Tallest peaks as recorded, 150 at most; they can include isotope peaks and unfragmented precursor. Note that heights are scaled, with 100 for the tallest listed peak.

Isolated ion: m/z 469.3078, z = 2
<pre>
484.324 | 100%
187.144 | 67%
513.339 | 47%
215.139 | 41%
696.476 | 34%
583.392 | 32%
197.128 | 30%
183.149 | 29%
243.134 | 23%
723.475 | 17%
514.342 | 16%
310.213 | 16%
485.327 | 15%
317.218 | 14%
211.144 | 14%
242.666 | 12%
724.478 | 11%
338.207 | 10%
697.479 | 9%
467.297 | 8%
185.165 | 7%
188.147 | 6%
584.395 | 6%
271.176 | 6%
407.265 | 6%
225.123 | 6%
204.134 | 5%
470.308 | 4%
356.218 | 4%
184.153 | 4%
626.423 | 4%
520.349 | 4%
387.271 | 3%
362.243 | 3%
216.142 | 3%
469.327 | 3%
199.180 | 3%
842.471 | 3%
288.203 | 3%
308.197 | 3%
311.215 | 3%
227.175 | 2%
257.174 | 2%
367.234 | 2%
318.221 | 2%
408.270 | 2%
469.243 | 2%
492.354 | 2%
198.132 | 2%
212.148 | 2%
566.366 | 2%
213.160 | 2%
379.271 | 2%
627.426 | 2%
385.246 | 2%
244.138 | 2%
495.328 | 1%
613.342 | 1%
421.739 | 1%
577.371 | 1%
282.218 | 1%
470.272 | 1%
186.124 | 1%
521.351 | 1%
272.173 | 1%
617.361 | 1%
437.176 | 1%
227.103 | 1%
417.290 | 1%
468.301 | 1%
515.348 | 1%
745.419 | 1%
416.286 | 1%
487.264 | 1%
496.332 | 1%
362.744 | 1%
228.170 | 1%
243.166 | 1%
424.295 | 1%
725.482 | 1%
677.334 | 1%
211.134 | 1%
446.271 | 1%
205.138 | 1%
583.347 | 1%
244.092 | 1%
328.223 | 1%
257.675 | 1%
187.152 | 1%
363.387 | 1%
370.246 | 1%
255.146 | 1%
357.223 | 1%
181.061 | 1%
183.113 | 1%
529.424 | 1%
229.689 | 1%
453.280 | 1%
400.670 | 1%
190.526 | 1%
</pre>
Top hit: TIPLPVIGK, high
Theoretical neutral mass: 936.6008 Da | Precursor error: +0.3 ppm | Matched intensity: 53% | Bond coverage: 6 of 8 | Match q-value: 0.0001 | Precursor neutral mass: 936.601 Da
Peak annotations:
183.149 internal-IP-CO
184.153 internal-IP-CO 13C
185.165 internal-VI-CO
186.124 y2-H2O
187.144 a2
188.147 a2 13C
197.128 b2-H2O
198.132 b2-H2O 13C
204.134 y2
205.138 y2 13C
211.144 internal-IP
212.148 internal-IP 13C
213.160 internal-VI
215.139 b2
216.142 b2 13C
257.174 y5^2
257.675 y5^2 13C
308.197 internal-PLP
310.213 internal-LPV
311.215 internal-LPV 13C
317.218 y3
318.221 y3 13C
362.243 y7^2
362.744 y7^2 13C
367.234 internal-PVIG
407.265 b4-H2O
408.270 b4-H2O 13C
416.286 y4
513.339 y5
514.342 y5 13C
515.348 y5 13C2
520.349 internal-PLPVI
521.351 internal-PLPVI 13C
577.371 internal-PLPVIG
626.423 y6
627.426 y6 13C
723.475 y7
724.478 y7 13C
725.482 y7 13C2
Likely interfering peptide: ELIVPVIR, 2+, precursor 469.81. Ions: b2 243.134, y2 288.203, b3 356.218, y3 387.271, y4 484.324, y5 583.392, y6 696.476

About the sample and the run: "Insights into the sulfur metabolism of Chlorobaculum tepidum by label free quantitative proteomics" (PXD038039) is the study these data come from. In terms of species, the sample is from Chlorobaculum tepidum TLS. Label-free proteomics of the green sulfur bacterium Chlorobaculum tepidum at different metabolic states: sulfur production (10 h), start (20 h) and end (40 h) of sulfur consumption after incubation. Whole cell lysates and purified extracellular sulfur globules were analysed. Digestion was done with trypsin. Fragmentation was done with HCD.